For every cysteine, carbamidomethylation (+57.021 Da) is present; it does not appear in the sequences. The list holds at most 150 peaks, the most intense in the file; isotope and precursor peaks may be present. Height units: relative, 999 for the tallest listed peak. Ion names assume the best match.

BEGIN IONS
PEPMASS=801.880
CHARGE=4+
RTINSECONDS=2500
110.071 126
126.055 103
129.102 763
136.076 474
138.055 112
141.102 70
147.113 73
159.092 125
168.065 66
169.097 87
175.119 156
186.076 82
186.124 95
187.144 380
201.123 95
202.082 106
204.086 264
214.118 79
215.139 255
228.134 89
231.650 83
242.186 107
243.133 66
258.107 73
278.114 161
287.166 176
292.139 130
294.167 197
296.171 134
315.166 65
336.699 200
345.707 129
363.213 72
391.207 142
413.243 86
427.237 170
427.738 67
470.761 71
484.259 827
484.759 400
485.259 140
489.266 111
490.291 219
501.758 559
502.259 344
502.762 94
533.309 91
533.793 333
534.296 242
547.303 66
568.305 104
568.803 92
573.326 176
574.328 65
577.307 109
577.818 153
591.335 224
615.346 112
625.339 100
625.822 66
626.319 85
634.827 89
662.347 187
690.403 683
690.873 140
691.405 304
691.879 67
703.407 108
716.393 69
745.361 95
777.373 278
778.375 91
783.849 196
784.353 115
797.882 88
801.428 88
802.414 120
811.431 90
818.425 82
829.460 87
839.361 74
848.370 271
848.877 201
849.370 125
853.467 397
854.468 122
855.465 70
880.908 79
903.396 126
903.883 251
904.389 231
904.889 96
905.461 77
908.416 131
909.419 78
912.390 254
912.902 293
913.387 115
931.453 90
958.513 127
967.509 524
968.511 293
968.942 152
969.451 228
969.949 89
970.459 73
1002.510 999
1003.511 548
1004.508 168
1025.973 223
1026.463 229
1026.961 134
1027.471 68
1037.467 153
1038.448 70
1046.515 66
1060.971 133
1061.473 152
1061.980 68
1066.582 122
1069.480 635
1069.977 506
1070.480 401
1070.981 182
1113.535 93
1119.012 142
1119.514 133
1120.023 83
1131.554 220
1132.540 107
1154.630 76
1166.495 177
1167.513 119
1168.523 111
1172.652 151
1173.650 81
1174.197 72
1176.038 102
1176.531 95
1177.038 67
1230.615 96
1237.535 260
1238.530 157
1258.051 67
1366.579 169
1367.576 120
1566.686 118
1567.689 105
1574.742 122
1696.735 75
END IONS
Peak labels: 110.071: immonium H | 136.076: immonium Y | 175.119: y1 | 186.124: int(NV-CO) | 201.123: int(VT) | 202.082: int(SN) | 214.118: int(NV) | 215.139: int(LE-CO) | 228.134: int(NL) | 243.133: int(LE) | 258.107: int(QE) | 278.114: int(YN) | 287.166: b5-H2O^2+ | 294.167: b2 | 296.171: b5^2+ | 315.166: int(SNL) | 336.699: b6-H2O^2+ | 345.707: b6^2+ | 427.237: b7^2+ | 427.738: b7^2+ M+1 | 484.259: b8^2+ | 484.759: b8^2+ M+1 | 485.259: b8^2+ M+2 | 490.291: b4 | 533.793: b9^2+ | 534.296: b9^2+ M+1 | 568.305: b10-H2O^2+ | 568.803: b10-H2O^2+ M+1 | 573.326: b5-H2O | 574.328: b5-H2O M+1 | 577.307: b10^2+ | 591.335: b5 | 625.822: b11-NH3^2+ | 626.319: b11-NH3^2+ M+1 | 662.347: y5 | 690.403: b6 | 690.873: b12^2+ | 691.405: b6 M+1 | 777.373: y6 | 778.375: y6 M+1 | 783.849: y13^2+ | 784.353: y13^2+ M+1 | 839.361: y14-H2O^2+ | 848.370: y14^2+ | 848.877: y14^2+ M+1 | 853.467: b7 | 854.468: b7 M+1 | 855.465: b7 M+2 | 903.396: y15-H2O^2+ | 903.883: y15-NH3^2+ | 904.389: y15-NH3^2+ M+1 | 904.889: y15-NH3^2+ M+2 | 908.416: y7 | 909.419: y7 M+1 | 967.509: b8 | 968.511: b8 M+1 | 968.942: y16^2+ | 969.451: y16^2+ M+1 | 969.949: y16^2+ M+2 | 970.459: y16^2+ M+3 | 1025.973: y17^2+ | 1060.971: y18-NH3^2+ | 1061.473: y18-NH3^2+ M+1 | 1061.980: y18-NH3^2+ M+2 | 1066.582: b9 | 1069.480: y18^2+ | 1069.977: y18^2+ M+1 | 1070.480: y18^2+ M+2 | 1070.981: y18^2+ M+3 | 1119.012: y19^2+ | 1119.514: y19^2+ M+1 | 1120.023: y19^2+ M+2 | 1166.495: y9 | 1167.513: y20-NH3^2+ | 1176.038: y20^2+ | 1176.531: y20^2+ M+1 | 1177.038: y20^2+ M+2 | 1237.535: y10 | 1238.530: y10 M+1 | 1366.579: y11 | 1367.576: y11 M+1 | 1566.686: y13 | 1567.689: y13 M+1
Peptide candidates:
1) RHPVTVYNVSNLQESLEAEEMDEETKR isolated at M+1 | probable, 90%
PTMs: none | Formula: C134H215N39O50S | Monoisotopic mass: 3202.5201 Da | Intensity explained: 60% | Bonds covered: 19 of 26 | From protein: Zinc finger FYVE domain-containing protein 1 (ZFYVE1, Q9HBF4) | Neutral mass: 3203.491 Da (M+1 peak) | Order not fixed by the main ion series: R1-H2, P3-V4, S15-L16, E23-K26

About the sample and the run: Sampled organism(s): Homo sapiens. Proteolysis was carried out with trypsin. Tandem mass spectra were obtained by HCD.